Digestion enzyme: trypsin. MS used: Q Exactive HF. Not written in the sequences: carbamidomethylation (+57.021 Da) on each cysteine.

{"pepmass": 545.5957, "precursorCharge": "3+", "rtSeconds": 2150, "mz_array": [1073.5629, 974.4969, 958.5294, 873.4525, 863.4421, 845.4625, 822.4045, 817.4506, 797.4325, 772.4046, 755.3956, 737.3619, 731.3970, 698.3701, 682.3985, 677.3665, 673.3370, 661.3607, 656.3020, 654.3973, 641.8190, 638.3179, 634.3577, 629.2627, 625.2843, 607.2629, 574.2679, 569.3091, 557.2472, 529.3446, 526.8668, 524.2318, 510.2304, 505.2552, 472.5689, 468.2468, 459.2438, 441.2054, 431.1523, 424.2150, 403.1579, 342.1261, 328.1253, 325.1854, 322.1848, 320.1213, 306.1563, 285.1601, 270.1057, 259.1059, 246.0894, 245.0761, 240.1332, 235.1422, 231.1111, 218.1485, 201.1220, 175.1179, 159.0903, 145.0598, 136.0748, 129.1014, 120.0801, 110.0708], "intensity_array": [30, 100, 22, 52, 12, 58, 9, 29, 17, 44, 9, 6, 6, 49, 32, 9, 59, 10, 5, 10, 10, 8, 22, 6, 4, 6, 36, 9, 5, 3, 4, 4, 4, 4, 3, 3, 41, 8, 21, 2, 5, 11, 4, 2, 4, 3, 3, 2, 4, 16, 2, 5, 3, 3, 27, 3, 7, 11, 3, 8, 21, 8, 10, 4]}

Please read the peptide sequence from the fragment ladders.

Precursor (3+) at m/z 545.5957: neutral mass 1633.765 Da.

y-ion ladder, read starting at the C-terminus, from H2O plus a proton (19.018):
y1 175.1179: +156.1001 = R
y2 322.1848: +147.0669 = F
y3 459.2438: +137.0590 = H
y4 574.2679: +115.0241 = D
y5 673.3370: +99.0691 = V
y6 772.4046: +99.0676 = V
y7 873.4525: +101.0479 = T
y8 974.4969: +101.0444 = T
y9 1073.5629: +99.0660 = V
The gap from the last y ion to the whole peptide (MH+) is 561.21, which corresponds to residues left unassigned

Result: {561.21}VTTVVDHFR, incomplete where a mass is shown.

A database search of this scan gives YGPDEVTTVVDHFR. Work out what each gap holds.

Gap 561.21 -> YGPDE (561.207)
Total: 1633.774 Da calculated, 1633.765 Da from the precursor.

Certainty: confident
Explained peaks: 110.0708 [immonium H] | 120.0801 [immonium F] | 136.0748 [immonium Y] | 175.1179 [y1] | 201.1220 [VT internal] | 245.0761 [DE internal] | 270.1057 [GPD internal] | 322.1848 [y2] | 342.1261 [PDE internal] | 459.2438 [y3] | 557.2472 [y4-NH3] | 574.2679 [y4] | 673.3370 [y5] | 772.4046 [y6] | 873.4525 [y7] | 974.4969 [y8] | 1073.5629 [y9]